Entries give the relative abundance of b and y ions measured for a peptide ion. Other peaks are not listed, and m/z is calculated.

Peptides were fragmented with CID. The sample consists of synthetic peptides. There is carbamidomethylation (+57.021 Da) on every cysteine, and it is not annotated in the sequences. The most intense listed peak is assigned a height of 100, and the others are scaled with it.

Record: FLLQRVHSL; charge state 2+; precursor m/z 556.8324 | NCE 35
(219.134 6)[y2] (228.134 1)[y4++] (261.160 18)[b2]
(306.185 1)[y5++] (356.193 14)[y3] (370.214 3)[y6++]
(374.244 5)[b3] (379.240 1)[b6++] (426.756 59)[y7++]
(447.769 73)[b7++] (455.261 4)[y4] (491.285 100)[b8++]
(502.302 2)[b4] (611.362 11)[y5] (658.404 9)[b5]
(739.421 20)[y6] (757.472 27)[b6] (852.505 34)[y7]
(894.531 14)[b7] (965.589 1)[y8] (981.563 1)[b8]

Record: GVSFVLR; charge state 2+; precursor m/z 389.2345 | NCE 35
(157.097 23)[b2] (175.119 8)[y1] (244.129 7)[b3]
(288.203 7)[y2] (311.190 15)[y5++] (360.724 4)[y6++]
(387.271 1)[y3] (391.198 1)[b4] (490.266 5)[b5]
(534.340 13)[y4] (603.350 5)[b6] (621.372 100)[y5]
(720.440 1)[y6]

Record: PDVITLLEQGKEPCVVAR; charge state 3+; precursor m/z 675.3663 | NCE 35
(213.087 10)[b2] (246.156 1)[y2] (302.665 1)[y5++]
(312.155 20)[b3] (345.224 3)[y3] (351.192 10)[y6++]
(415.713 2)[y7++] (425.239 10)[b4] (444.293 4)[y4]
(479.761 1)[y8++] (508.271 13)[y9++] (526.287 5)[b5]
(572.301 9)[y10++] (604.324 7)[y5] (636.822 18)[y11++]
(639.371 10)[b6] (662.361 13)[b12++] (693.364 28)[y12++]
(701.376 33)[y6] (710.888 1)[b13++] (749.906 25)[y13++]
(752.455 7)[b7] (790.903 2)[b14++] (800.430 100)[y14++]
(830.419 11)[y7] (840.437 1)[b15++] (856.972 76)[y15++]
(881.498 7)[b8] (889.971 2)[b16++] (958.514 2)[y8]
(964.019 13)[y17++] (1009.556 3)[b9] (1015.535 3)[y9]
(1066.578 1)[b10] (1143.594 1)[y10] (1194.673 2)[b11]
(1272.636 1)[y11] (1323.715 5)[b12] (1385.721 1)[y12]

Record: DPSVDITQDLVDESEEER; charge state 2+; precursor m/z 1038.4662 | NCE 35
(300.119 1)[b3] (304.162 2)[y2] (399.187 8)[b4]
(433.204 6)[y3] (514.214 12)[b5] (553.254 1)[y9++]
(562.247 8)[y4] (627.298 29)[b6] (649.279 34)[y5]
(725.321 2)[y12++] (728.346 14)[b7] (778.321 23)[y6]
(839.376 5)[y14++] (856.405 18)[b8] (888.910 1)[y15++]
(893.348 100)[y7] (932.426 3)[y16++] (971.432 17)[b9]
(980.953 13)[y17++] (992.417 39)[y8] (1084.516 21)[b10]
(1105.501 25)[y9] (1183.584 41)[b11] (1220.528 41)[y10]
(1298.611 10)[b12] (1348.586 22)[y11] (1427.654 12)[b13]
(1449.634 63)[y12] (1514.686 4)[b14] (1562.718 12)[y13]
(1643.728 3)[b15] (1677.745 31)[y14] (1772.771 3)[b16]
(1776.813 3)[y15] (1863.845 1)[y16] (1901.813 2)[b17]